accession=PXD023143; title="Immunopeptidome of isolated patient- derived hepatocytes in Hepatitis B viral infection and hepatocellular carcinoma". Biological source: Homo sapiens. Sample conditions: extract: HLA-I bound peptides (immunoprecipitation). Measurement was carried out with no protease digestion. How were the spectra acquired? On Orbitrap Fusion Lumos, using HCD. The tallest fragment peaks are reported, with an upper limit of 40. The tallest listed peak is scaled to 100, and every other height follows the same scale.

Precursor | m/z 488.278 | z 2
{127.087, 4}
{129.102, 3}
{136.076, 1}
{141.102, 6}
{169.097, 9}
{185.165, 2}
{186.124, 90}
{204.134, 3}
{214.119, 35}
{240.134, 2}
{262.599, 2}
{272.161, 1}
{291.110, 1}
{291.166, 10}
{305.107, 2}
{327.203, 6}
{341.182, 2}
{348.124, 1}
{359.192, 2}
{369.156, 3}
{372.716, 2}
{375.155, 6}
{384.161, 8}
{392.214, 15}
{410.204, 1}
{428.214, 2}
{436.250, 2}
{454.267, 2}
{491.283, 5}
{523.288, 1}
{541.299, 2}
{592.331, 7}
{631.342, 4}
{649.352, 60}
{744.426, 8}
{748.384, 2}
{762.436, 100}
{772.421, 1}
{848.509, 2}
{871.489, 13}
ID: NVIGTVTSGK 0.99
PTMs: none; Calculated monoisotopic mass: 974.5397 Da; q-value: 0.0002; Protein match: Antithrombin-III (SERPINC1, P01008); Position in protein: 4-13; Order not shown by the fragments: N1-V2, G9-K10
Assignments: y1-H2O at 129.102; a2 at 186.124; y2 at 204.134; b2 at 214.119; int IGT at 272.161; y3 at 291.166; b3 at 327.203; int GTVT at 359.192; y8-H2O 2+ at 372.716; y4 at 392.214; y5 at 491.283; y6 at 592.331; y7-H2O at 631.342; y7 at 649.352; y8-H2O at 744.426; y8 at 762.436; b8 at 772.421